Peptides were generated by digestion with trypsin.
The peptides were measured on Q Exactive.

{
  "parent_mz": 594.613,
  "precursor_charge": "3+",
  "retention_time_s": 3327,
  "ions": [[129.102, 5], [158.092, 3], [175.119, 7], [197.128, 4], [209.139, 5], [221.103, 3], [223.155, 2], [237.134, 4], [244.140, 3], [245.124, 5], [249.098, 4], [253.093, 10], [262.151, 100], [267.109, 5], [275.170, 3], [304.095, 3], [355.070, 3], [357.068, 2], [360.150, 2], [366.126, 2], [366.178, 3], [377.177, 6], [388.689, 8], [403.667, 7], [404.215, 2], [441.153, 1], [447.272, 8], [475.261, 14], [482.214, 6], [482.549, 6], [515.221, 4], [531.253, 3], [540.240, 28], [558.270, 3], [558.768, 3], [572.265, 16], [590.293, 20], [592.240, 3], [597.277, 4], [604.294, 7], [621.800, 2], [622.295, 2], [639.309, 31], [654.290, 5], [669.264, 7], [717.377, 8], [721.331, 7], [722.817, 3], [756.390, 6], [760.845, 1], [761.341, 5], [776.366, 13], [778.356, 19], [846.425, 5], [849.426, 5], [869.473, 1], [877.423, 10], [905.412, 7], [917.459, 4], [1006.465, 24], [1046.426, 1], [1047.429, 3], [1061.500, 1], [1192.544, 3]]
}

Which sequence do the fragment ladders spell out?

The precursor ion at m/z 594.613 carries charge 3+, so its neutral mass is 1780.817 Da.

Take water plus a proton (19.018) as the start and read the y series from the C-terminus:
y1 175.119: +156.101 = R
y2 262.151: +87.032 = S
y3 377.177: +115.026 = D
y4 540.240: +163.063 = Y
y5 639.309: +99.069 = V
y6 776.366: +137.057 = H
y7 905.412: +129.046 = E
y? 1061.500: +156.088 = tentatively R, or G + V, order unknown
y? 1192.544: +131.044 = M
From the final y ion to the full peptide (MH+): 589.28 = a gap, left open

In the b series, reading runs from the N-terminus and begins at a proton (1.007):
b? 475.261: +474.254 = a gap, left open
b? 590.293: +115.032 = D
b? 721.331: +131.038 = M
b? 778.356: +57.025 = G
b? 877.423: +99.067 = V
b? 1006.465: +129.042 = E

So far the sequence reads [474.254 Da]DMGVEHVYDSR, with masses in place of the unread parts.

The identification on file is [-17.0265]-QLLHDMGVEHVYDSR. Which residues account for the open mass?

Gap 474.254 -> [-17.0265]-QLLH (474.259)
Its calculated mass is 1780.820 Da, and the precursor gives 1780.817.

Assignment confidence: 0.99
Fragment annotation: y1-NH3 (158.09) | y1 (175.12) | a2 (197.13) | HV-CO internal (209.14) | HV internal (237.13) | y2-H2O (244.14) | y2-NH3 (245.12) | EH-H2O internal (249.10) | HD internal (253.09) | y2 (262.15) | EH internal (267.11) | DMG internal (304.10) | y3-NH3 (360.15) | YDS internal (366.13) | LHD internal (366.18) | y3 (377.18) | y6++ (388.69) | HDMG internal (441.15) | a4 (447.27) | b4 (475.26) | y12+++ (482.21) | y12+++ M+1 (482.55) | HVYD internal (515.22) | y9++ (531.25) | y4 (540.24) | b10++ (572.27) | b5 (590.29) | b11++ (621.80) | b11++ M+1 (622.30) | y5 (639.31) | y11++ (654.29) | b6 (721.33) | y12++ (722.82) | b13++ (760.85) | y6 (776.37) | b7 (778.36) | a8 (849.43) | b8 (877.42) | y7 (905.41) | b9 (1006.47) | y9 (1061.50) | y10 (1192.54)